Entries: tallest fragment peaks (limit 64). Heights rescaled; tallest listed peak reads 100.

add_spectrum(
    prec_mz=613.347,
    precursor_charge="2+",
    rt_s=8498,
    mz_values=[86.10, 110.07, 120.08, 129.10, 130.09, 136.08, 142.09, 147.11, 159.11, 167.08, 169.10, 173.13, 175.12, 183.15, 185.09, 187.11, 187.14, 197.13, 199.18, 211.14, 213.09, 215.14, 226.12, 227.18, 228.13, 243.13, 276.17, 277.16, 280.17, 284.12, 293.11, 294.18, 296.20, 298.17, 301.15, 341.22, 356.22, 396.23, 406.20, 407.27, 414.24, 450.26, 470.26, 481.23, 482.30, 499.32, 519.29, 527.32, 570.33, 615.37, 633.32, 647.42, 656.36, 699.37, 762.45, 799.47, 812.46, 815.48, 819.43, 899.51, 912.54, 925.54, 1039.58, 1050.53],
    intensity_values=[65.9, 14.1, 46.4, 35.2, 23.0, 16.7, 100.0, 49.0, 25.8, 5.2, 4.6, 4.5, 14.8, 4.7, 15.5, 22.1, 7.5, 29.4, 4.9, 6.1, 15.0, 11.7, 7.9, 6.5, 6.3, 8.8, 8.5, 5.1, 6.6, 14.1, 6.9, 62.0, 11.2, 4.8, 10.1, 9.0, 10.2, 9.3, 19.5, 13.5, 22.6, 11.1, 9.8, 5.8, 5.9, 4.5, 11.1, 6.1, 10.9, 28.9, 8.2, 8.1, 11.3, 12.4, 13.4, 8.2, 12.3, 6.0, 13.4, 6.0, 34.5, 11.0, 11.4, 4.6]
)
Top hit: K(+58.01)NLIEYIFK, probability 75%
Neutral mass: 1224.679 Da
Fragment assignments: 86.10 = imm. L/I, 294.18 = y2, 147.11 = y1, 120.08 = imm. F, 129.10 = y1-H2O, 159.11 = a1, 130.09 = y1-NH3, 414.24 = b3, 406.20 = internal IEY, 136.08 = imm. Y, 284.12 = b2-NH3, 407.27 = y3, 819.43 = b6, 699.37 = y5, 812.46 = y6, 215.14 = internal IE-CO, 1039.58 = y8, 656.36 = b5, 519.29 = internal LIEY, 925.54 = y7, 570.33 = y4, 356.22 = internal LIE, 301.15 = b2, 470.26 = internal NLIE, 396.23 = b3-H2O, 341.22 = internal NLI, 243.13 = internal IE, 276.17 = y2-H2O, 293.11 = internal EY, 227.18 = internal LI, 228.13 = internal NL, 527.32 = b4, 277.16 = y2-NH3, 199.18 = internal LI-CO, 499.32 = a4

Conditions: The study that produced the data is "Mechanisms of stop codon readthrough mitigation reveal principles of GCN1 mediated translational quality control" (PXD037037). The study's record names Caenorhabditis elegans and Homo sapiens. The proteins were cleaved with trypsin. The instrument in this experiment was Q Exactive HF; ions were fragmented by HCD.